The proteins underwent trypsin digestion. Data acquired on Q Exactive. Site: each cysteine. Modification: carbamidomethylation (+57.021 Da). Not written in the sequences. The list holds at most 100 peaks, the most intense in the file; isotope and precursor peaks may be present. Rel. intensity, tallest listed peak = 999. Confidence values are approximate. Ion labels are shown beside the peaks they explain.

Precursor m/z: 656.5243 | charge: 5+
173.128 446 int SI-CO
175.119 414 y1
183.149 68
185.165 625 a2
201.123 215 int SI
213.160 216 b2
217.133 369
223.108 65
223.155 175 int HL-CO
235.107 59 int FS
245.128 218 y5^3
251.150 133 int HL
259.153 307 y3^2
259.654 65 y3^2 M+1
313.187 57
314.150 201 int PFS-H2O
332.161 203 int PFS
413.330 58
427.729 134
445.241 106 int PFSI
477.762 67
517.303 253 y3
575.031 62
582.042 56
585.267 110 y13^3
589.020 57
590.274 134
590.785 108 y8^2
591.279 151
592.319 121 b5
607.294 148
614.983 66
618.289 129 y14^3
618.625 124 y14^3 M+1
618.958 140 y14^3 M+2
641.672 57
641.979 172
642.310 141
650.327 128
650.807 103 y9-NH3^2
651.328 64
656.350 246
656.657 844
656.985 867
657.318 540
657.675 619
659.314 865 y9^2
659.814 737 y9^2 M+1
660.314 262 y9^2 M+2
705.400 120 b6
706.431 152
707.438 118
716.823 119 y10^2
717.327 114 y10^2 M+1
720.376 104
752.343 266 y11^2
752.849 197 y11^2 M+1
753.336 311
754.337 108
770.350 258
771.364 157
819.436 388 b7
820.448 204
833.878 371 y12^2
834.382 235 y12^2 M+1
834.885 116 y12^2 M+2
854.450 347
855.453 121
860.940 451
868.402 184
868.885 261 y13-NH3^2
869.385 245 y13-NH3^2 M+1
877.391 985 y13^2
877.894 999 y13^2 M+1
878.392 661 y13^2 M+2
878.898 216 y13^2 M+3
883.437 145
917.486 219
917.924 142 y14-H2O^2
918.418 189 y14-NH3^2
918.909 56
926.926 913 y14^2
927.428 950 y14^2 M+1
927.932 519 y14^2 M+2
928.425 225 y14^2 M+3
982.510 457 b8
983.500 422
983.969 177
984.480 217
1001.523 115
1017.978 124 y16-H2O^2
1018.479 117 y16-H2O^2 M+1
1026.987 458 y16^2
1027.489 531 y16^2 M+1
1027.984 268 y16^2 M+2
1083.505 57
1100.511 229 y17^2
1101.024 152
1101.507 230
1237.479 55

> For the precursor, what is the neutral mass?
3277.585 Da. Working: subtract the proton mass 1.00728 from the m/z, then multiply by 5.

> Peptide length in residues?
26 residues.

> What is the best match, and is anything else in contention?
VIQNHLNYPFSIVSYADHFYHTDWRR (99%)